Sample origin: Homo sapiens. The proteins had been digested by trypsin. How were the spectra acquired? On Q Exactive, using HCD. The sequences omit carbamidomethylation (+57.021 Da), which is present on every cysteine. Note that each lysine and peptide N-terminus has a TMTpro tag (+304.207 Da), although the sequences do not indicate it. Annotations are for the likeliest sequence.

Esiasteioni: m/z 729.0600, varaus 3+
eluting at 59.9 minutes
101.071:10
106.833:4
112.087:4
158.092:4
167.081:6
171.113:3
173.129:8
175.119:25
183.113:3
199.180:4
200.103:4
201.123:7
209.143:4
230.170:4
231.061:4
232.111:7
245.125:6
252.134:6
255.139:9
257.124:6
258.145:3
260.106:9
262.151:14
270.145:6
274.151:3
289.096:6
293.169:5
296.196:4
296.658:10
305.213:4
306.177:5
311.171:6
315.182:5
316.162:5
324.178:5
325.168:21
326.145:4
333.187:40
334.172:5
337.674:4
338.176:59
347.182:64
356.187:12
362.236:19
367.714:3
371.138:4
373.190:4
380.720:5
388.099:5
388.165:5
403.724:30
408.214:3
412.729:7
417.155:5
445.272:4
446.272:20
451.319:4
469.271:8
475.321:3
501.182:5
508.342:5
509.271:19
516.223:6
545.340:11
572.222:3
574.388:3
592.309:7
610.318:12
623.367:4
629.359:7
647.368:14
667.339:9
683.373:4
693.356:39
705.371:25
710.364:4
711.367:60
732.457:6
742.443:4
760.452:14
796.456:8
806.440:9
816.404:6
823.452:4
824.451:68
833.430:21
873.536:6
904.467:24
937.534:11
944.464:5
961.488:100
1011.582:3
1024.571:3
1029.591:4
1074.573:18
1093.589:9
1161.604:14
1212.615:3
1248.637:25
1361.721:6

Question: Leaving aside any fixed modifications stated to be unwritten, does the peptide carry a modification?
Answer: Yes (oxidation on M2).

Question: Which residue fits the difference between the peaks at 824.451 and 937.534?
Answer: Difference 113.083, in line with leucine or isoleucine (L/I) (residue mass 113.084).

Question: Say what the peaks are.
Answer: 101.071 (Imm-Q), 112.087 (Imm-R-17), 158.092 (y_1-17), 171.113 (int. LG), 173.129 (int. LS-28), 175.119 (y_1), 183.113 (int. LS-18), 200.103 (int. AQ), 201.123 (int. LS), 232.111 (int. CV-28), 245.125 (y_2-17), 257.124 (int. GAQ), 258.145 (int. SLG), 260.106 (int. CV), 262.151 (y_2), 289.096 (int. QC), 305.213 (cleaved tag), 316.162 (y_3-17), 333.187 (y_3), 362.236 (b_1), 373.190 (int. CVI), 388.165 (int. QCV), 408.214 (y_7-18^2), 417.155 (int. GAQC), 445.272 (b_2-64), 446.272 (y_4), 509.271 (b_2), 545.340 (y_5), 592.309 (b_3-18), 610.318 (b_3), 647.368 (b_4-64), 683.373 (a_4), 693.356 (b_4-18), 705.371 (y_6), 711.367 (b_4), 760.452 (b_5-64), 796.456 (a_5), 806.440 (b_5-18), 816.404 (y_7-17), 824.451 (b_5), 833.430 (y_7), 873.536 (b_6-64), 904.467 (y_8), 937.534 (b_6), 944.464 (y_9-17), 961.488 (y_9), 1024.571 (b_7), 1074.573 (y_10), 1093.589 (b_8-18), 1161.604 (y_11), 1248.637 (y_12), 1361.721 (y_13)

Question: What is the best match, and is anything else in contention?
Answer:
* GM[+15.9949]TTLLSSLGAQCVIASR (0.99)